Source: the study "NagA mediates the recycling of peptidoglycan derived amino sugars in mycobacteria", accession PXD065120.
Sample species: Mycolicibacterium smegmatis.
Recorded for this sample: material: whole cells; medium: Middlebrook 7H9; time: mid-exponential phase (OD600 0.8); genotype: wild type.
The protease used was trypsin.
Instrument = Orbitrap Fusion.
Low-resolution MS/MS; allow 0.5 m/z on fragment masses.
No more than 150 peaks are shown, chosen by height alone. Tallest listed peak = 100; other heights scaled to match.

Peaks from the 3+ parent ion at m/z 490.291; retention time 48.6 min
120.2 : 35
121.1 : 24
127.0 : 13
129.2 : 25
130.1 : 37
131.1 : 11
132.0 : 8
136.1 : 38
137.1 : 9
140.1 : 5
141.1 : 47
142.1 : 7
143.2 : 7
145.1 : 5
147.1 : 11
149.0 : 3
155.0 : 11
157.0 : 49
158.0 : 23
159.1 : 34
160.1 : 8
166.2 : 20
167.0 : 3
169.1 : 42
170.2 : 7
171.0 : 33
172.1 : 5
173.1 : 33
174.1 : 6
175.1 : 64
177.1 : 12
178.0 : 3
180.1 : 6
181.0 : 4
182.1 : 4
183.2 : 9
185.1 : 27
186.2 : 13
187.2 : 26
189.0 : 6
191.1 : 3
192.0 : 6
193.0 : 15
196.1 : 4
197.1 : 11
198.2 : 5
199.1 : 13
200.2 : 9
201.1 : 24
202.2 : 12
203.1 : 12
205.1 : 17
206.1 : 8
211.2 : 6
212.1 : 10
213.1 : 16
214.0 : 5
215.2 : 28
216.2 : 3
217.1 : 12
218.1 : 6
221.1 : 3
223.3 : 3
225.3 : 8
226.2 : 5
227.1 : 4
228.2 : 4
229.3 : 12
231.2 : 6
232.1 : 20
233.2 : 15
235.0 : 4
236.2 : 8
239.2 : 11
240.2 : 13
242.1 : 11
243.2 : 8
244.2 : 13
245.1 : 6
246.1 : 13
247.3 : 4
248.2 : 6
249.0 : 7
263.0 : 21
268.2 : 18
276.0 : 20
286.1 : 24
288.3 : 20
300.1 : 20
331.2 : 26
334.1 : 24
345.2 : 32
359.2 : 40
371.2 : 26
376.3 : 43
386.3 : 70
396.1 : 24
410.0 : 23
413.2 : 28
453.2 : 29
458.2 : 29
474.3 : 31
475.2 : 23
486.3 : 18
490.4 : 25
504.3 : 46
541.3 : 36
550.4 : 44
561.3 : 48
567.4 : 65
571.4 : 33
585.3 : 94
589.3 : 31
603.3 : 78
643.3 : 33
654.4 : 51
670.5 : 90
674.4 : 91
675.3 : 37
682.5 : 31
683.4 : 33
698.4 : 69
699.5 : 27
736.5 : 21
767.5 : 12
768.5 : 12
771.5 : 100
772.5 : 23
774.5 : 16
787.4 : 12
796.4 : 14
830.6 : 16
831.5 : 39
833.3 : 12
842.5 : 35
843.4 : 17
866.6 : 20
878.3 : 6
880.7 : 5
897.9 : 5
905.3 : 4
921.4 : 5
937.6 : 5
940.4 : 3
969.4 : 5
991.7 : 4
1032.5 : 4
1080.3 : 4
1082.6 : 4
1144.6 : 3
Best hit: RITLTLPAVQNSR (0.99)
Mods: none; Elemental formula: C63H113N21O19; Theoretical neutral mass: 1467.8522 Da; Matched intensity: 27%; Cleavages seen: 8 of 12; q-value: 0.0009; Protein match: 6-phosphogluconolactonase (pgl, A0QWX6); Precursor neutral mass: 1467.851 Da; Order not shown by the fragments: R1-T3, L4-T5, N11-S12
Labelled peaks:
771.5,y_7
585.3,b_5
674.4,y_6
603.3,y_5
386.3,y_7++
698.4,b_6
175.1,y_1
504.3,y_4
376.3,y_3
675.3,y_6 isotope
699.5,b_6 isotope
371.2,b_3
129.2,a_1
772.5,y_7 isotope
866.6,b_8
486.3,y_4-H2O
244.2,y_2-H2O